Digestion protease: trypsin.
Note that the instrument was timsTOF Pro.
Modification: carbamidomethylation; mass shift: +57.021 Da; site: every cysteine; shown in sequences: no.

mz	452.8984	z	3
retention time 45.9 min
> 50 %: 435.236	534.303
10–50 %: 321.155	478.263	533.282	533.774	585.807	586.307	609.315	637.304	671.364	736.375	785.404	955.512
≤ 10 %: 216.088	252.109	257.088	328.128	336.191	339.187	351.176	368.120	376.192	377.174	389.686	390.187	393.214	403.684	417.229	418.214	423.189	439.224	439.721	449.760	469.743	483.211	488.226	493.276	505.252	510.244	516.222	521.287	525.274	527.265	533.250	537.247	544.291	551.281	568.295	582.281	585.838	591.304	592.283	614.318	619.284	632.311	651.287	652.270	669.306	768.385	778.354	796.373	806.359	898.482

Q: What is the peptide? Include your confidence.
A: WSQGINHVPYR (prob. 0.99)

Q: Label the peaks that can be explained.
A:
- 435.236: y3
- 534.303: y4
- 785.404: y6
- 586.307: y10^2 M+1
- 585.807: y10^2
- 955.512: y8
- 671.364: y5
- 478.263: y8^2
- 321.155: y2-NH3
- 533.774: y9-NH3^2
- 806.359: b7-NH3
- 393.214: y6^2
- 418.214: y3-NH3
- 403.684: b7-NH3^2
- 351.176: internal-NHV
- 336.191: y5^2
- 252.109: internal-NH
- 469.743: y8-NH3^2
- 768.385: y6-NH3
- 898.482: y7
- 669.306: b6-NH3